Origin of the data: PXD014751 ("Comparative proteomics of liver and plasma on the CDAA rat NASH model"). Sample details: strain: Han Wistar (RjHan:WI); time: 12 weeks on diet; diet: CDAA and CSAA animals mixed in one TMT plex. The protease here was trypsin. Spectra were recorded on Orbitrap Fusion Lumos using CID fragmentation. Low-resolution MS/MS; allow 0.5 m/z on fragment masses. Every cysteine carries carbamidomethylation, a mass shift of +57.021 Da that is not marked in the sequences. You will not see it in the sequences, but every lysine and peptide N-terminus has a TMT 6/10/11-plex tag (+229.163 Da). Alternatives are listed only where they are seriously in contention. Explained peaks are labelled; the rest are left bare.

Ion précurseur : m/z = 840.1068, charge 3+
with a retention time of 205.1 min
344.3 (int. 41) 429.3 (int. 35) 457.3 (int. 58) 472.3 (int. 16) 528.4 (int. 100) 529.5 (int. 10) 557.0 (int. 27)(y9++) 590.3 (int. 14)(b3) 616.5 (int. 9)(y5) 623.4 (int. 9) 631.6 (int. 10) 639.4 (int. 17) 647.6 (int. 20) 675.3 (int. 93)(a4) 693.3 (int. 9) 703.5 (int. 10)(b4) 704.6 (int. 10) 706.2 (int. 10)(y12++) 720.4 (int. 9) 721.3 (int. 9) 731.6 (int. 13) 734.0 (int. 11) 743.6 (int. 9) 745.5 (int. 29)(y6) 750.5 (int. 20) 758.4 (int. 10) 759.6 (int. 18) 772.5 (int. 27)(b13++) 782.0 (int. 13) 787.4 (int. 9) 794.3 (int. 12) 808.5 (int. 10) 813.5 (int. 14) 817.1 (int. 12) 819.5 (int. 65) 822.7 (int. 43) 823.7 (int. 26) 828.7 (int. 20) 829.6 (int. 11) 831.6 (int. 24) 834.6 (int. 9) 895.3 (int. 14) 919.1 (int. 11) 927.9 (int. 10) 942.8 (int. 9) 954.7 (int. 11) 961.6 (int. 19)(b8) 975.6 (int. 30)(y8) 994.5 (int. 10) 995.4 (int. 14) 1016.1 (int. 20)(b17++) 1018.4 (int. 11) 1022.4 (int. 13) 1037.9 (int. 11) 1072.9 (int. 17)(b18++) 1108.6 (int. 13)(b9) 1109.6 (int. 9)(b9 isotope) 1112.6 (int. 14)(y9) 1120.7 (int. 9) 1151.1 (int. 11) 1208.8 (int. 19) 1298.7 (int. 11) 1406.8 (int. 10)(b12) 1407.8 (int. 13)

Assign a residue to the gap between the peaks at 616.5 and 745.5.
The interval measures 129.0 and matches glutamate (E), residue mass 129.0.

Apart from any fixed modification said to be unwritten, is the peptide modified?
No.

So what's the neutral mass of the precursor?
Evaluating 3 × (m/z − 1.00728) gives 2517.299 Da.

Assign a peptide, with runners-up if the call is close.
1. CTVIGGSGFLGQHMVEQLLSR - 99%

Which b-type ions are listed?
b3, b4, b8, b9, b12, b13, b17 and b18.

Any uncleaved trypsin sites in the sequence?
Zero.

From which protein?
Sterol-4-alpha-carboxylate 3-dehydrogenase, decarboxylating (Nsdhl, Q5PPL3), residues 29 to 49.

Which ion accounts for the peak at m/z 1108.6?
The peak at m/z 1108.6 belongs to b9, i.e. the first 9 residues (CTVIGGSGF), charge 1+.